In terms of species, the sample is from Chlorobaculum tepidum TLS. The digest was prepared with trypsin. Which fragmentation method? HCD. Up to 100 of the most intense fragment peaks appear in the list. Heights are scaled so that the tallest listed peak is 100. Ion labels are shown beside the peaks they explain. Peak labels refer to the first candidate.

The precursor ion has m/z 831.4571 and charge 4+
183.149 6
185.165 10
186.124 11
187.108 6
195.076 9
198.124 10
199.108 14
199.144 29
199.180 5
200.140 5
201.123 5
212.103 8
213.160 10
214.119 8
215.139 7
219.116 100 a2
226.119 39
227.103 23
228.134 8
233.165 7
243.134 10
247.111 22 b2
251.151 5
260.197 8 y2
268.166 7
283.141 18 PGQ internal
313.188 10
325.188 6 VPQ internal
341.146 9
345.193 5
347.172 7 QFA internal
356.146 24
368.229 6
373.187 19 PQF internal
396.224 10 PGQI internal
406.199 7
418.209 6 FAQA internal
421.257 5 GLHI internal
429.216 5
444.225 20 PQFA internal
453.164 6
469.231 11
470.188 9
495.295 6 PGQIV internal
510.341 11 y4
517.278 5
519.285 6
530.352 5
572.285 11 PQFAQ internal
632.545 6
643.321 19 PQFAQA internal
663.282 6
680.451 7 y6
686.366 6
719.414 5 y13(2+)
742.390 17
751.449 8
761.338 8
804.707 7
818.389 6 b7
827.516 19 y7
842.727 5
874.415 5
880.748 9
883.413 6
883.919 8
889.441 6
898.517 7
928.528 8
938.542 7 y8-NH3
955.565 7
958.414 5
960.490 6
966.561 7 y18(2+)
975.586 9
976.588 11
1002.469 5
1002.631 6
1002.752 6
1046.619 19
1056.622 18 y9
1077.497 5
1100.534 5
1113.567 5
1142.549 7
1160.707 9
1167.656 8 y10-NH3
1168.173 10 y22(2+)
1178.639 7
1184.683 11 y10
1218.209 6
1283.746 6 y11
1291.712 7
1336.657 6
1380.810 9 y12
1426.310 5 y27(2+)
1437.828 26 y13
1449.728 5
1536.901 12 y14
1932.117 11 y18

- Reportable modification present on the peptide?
  The answer is yes: oxidation on M1.

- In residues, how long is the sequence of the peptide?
  31 residues.

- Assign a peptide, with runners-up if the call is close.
  M(ox)VPQFAQAVFAGKPGQIVGPVQTQFGLHIIK [almost certain]

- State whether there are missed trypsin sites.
  None present.

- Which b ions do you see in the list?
  b2 and b7.

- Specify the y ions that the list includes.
  y2, y4, y6, y7, y9, y10, y11, y12, y13, y14, y18, y22 and y27.

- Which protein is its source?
  Peptidyl-prolyl cis-trans isomerase, PpiC-type (CT0203, Q8KFW7), residues 411 to 441.